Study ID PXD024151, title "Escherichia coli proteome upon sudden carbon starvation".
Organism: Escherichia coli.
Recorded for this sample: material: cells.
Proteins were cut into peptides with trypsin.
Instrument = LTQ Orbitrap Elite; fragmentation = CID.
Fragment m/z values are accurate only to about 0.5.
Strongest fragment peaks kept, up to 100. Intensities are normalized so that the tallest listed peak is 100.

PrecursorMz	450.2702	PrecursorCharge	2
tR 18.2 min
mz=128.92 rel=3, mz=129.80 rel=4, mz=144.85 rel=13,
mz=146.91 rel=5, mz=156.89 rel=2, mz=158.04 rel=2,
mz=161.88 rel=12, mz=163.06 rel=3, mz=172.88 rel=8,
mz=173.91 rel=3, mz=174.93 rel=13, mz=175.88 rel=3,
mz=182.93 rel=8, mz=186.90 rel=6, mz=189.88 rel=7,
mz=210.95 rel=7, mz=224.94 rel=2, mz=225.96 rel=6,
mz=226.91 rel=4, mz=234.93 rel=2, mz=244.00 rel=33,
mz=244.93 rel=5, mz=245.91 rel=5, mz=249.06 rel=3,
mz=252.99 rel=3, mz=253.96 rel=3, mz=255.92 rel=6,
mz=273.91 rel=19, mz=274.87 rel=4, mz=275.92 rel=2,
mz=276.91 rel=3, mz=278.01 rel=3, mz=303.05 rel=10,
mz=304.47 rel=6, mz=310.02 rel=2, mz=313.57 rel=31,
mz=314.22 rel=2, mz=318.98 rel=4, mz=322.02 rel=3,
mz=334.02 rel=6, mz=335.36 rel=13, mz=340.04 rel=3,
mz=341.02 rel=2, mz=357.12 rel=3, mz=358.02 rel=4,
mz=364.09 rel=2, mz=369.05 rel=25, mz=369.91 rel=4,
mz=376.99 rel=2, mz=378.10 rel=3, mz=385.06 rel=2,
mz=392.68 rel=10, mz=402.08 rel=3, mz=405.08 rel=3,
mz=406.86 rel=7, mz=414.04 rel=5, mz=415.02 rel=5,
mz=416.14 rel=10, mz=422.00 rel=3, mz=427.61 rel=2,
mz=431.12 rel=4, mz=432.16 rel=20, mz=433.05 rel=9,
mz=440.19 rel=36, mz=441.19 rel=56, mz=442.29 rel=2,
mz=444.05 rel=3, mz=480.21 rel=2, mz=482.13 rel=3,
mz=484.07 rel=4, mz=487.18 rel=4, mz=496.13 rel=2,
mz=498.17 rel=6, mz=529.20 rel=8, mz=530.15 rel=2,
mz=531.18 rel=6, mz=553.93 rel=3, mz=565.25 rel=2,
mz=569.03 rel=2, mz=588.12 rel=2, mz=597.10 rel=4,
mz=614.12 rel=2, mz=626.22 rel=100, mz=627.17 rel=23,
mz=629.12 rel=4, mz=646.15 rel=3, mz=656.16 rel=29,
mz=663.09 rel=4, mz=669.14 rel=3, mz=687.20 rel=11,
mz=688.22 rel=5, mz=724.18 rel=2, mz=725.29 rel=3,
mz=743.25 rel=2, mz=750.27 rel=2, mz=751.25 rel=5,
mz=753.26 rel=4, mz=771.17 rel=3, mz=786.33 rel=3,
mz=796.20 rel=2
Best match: SGEPLIRK
Reliability: almost certain, 99%
Modified residues: none
Molecular formula: C39H70N12O12
Theoretical neutral mass: 898.5236 Da
Mass error: +2.5 ppm
Share of listed intensity explained: 39%
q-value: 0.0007
Species: Escherichia coli
Measured neutral mass: 898.526 Da
Stretches of unproven order: S1-G2
Peak labels: 128.92 is y1-H2O | 144.85 is b2 | 146.91 is y1 | 245.91 is a3 | 255.92 is b3-H2O | 273.91 is b3 | 303.05 is y2 | 313.57 is y5 2+ | 416.14 is y3 | 441.19 is precursor-H2O 2+ | 484.07 is b5 | 529.20 is y4 | 530.15 is y4 isotope | 597.10 is b6 | 626.22 is y5 | 627.17 is y5 isotope | 753.26 is b7